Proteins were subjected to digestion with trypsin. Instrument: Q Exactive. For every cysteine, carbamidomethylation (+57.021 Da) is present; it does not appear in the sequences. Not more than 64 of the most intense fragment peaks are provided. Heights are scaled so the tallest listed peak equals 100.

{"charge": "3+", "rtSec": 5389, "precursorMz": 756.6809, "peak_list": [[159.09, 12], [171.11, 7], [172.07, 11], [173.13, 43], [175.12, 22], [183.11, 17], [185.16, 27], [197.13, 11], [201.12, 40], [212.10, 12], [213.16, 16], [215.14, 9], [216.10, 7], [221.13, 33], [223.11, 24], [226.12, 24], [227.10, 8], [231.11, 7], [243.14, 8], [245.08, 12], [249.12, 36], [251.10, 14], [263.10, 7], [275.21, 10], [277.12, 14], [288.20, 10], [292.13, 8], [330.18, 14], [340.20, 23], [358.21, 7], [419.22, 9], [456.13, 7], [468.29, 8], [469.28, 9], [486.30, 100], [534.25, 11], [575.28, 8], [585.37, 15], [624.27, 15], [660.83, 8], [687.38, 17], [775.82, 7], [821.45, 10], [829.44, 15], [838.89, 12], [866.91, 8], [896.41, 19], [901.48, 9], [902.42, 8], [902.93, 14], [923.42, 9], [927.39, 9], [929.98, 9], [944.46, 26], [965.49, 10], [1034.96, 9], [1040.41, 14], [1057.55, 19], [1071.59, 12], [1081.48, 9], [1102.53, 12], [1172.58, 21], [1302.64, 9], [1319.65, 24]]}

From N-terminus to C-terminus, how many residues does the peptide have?
The peptide is 20 residues long.

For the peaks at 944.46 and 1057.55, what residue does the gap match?
Gap 113.09: leucine or isoleucine (L/I), residue mass 113.08.

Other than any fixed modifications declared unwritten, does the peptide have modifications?
None.

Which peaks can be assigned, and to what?
486.30 [y4], 173.13 [a2], 201.12 [b2], 944.46 [y8], 1319.65 [y11], 340.20 [internal PNK], 1172.58 [y10], 896.41 [y16 2+], 1057.55 [y9], 183.11 [b2-H2O], 829.44 [y7], 585.37 [y5], 330.18 [b3-H2O], 838.89 [y15 2+], 275.21 [y2], 469.28 [y4-NH3], 468.29 [y4-H2O]

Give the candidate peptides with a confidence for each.
1. VTFEDGNGEFDLDDEVPNKK 99%

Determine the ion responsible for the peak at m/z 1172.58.
At m/z 1172.58: y10, corresponding to the last 10 residues (DLDDEVPNKK), charge 1+.

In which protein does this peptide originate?
CD2 antigen cytoplasmic tail-binding protein 2 (cd2bp2, A0A671YD74), residues 6 to 25.

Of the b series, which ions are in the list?
b2.

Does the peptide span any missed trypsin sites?
1, C-terminal to K19.